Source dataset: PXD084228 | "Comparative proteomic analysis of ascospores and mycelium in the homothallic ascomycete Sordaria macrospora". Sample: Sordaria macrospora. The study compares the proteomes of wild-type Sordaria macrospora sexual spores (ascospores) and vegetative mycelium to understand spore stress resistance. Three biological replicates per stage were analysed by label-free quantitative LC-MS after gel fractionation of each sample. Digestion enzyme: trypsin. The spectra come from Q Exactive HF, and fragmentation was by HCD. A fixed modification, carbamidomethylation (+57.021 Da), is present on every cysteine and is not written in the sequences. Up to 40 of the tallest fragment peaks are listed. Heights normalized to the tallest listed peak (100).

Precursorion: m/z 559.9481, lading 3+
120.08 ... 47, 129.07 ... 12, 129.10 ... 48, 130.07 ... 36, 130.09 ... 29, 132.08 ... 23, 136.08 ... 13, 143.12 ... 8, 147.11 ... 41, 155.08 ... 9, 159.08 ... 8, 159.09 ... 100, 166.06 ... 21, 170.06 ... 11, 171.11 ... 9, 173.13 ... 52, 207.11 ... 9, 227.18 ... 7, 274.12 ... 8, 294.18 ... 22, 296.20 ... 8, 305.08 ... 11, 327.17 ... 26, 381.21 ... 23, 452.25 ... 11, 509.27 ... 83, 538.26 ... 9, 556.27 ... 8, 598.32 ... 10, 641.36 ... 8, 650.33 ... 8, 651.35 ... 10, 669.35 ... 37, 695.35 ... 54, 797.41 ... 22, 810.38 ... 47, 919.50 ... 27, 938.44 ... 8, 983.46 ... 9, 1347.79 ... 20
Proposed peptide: IPTQTGAAGADWGASFK
Probability: 0.99
Not ruled out: none in contention
PTMs: none | Calculated mass: 1676.8158 Da | Precursor error: +4.0 ppm | Intensity explained: 69% | Bonds covered: 11 of 16 | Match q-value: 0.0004 | Protein: Uncharacterized protein (SMACR_07851, A0A8S8ZTD8) | Residues: 51-67 | Organism: Sordaria macrospora | Precursor neutral mass: 1676.822 Da
Assignments: 120.08 imm(F); 129.07 internal-GA; 129.10 y1-18; 130.09 y1-17; 147.11 y1; 159.08 internal-TG; 159.09 imm(W); 294.18 y2; 327.17 internal-PTQ; 381.21 y3; 452.25 y4; 509.27 y5; 556.27 internal-PTQTGA; 598.32 b6; 641.36 a7; 651.35 b7-18; 669.35 b7; 695.35 y6; 797.41 b9; 810.38 y7; 938.44 y9